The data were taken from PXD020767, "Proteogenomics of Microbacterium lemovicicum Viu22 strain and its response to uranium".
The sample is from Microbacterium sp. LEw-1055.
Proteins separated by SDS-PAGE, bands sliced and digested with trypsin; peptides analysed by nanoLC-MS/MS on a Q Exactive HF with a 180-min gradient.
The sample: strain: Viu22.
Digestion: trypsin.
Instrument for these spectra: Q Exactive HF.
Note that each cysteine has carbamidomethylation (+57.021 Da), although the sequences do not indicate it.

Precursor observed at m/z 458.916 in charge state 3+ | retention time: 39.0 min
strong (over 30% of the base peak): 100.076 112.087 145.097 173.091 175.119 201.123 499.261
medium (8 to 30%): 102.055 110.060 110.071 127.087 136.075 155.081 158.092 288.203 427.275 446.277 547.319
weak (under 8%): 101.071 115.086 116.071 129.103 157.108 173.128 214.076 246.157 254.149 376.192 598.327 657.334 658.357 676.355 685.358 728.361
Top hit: RGIGDVTETSIAR
Conf.: very strong
Other possibilities: none
Formula: C56H99N19O21; Theoretical neutral mass: 1373.7263 Da; Bonds covered: 7 of 12; Measured neutral mass: 1373.726 Da; Order not shown by the fragments: R1-D5, S10-I11
Labelled peaks: [(175.119, "y1"), (246.157, "y2"), (446.277, "y4"), (547.319, "y5"), (676.355, "y6"), (499.261, "b5"), (598.327, "b6"), (157.108, "y1-H2O"), (158.092, "y1-NH3"), (658.357, "y6-H2O"), (102.055, "E immonium"), (112.087, "R-NH3 immonium")]